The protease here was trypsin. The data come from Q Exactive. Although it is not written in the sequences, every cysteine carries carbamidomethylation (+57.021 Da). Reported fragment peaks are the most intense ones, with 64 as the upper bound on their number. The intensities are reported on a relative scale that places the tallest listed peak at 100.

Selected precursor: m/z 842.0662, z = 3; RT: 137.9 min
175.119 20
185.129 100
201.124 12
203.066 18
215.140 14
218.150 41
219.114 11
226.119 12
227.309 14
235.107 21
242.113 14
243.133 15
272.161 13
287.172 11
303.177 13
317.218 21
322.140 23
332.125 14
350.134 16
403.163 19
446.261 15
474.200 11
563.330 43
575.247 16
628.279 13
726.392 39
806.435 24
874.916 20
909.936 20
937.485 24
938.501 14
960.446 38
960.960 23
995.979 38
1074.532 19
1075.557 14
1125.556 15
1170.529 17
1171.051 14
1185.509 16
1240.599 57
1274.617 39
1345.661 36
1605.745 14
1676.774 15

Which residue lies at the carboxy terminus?
Lysine, K.

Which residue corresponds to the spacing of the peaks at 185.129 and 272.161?
The gap comes to 87.032. The residue that fits is serine (S), residue mass 87.032.

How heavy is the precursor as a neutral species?
Take the m/z, subtract 1.00728, multiply what remains by 3, and you get 2523.177 Da.

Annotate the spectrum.
b2+ 185.129 | y2-NH3+ 201.124 | int(SD) 203.066 | y2+ 218.150 | int(FA) 219.114 | b3+ 272.161 | y3+ 317.218 | int(AEM) 332.125 | int(SDF) 350.134 | int(AAEM) 403.163 | y4+ 446.261 | y8+ 806.435 | y18++ 909.936 | y9+ 937.485 | y19++ 960.446 | y20++ 995.979 | y10+ 1074.532 | y23++ 1170.529 | y12+ 1274.617 | y13+ 1345.661 | y15+ 1605.745 | y16+ 1676.774

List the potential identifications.
ALSDFATAAAEMAAEHMAAFAEVAK
Confidence: high
Other possibilities: none in contention
Another precursor seems to contribute: LELSAAAAFNGAGIDGNDIYFLGAR (3+), giving y1+ 175.119 | b2+ 243.133 | y3+ 303.177 | y5+ 563.330 | y6+ 726.392 | y11+ 1240.599